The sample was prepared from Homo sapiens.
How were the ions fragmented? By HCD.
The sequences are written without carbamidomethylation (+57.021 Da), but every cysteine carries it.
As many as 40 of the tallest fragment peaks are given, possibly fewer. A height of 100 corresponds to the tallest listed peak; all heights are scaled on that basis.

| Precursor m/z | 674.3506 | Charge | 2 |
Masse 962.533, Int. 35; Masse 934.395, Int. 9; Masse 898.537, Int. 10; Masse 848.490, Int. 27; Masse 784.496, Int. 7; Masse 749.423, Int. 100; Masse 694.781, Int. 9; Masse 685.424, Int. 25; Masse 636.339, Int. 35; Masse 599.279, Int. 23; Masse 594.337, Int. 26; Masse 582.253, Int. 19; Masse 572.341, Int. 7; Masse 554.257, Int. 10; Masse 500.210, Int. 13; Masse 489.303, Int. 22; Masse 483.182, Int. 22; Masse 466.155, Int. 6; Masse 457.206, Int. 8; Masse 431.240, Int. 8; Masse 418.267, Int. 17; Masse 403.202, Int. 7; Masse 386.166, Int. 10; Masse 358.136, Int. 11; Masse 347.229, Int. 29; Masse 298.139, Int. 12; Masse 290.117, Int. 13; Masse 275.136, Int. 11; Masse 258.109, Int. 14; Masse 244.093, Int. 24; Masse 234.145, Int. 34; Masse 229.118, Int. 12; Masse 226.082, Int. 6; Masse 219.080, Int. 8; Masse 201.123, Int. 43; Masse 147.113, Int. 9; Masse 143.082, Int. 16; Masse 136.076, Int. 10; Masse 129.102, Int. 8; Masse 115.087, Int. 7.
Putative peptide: AADQNVIM(ox)AALSK [99%]
Molecular formula: C56H98N16O20S
Neutral mass: 1346.687 Da
Peak labels:
147.113  y1
234.145  y2
347.229  y3
418.267  y4
489.303  y5
636.339  y6
749.423  y7
848.490  y8
962.533  y9
143.082  b2
258.109  b3
386.166  b4
500.210  b5
599.279  b6
129.102  y1-H2O
572.341  y6-CH4SO
685.424  y7-CH4SO
784.496  y8-CH4SO
898.537  y9-CH4SO
483.182  b5-NH3
582.253  b6-NH3
115.087  a2
201.123  internal LS
219.080  internal M(ox)A
244.093  internal DQ
290.117  internal M(ox)AA
358.136  internal DQN
403.202  internal IM(ox)AA
457.206  internal DQNV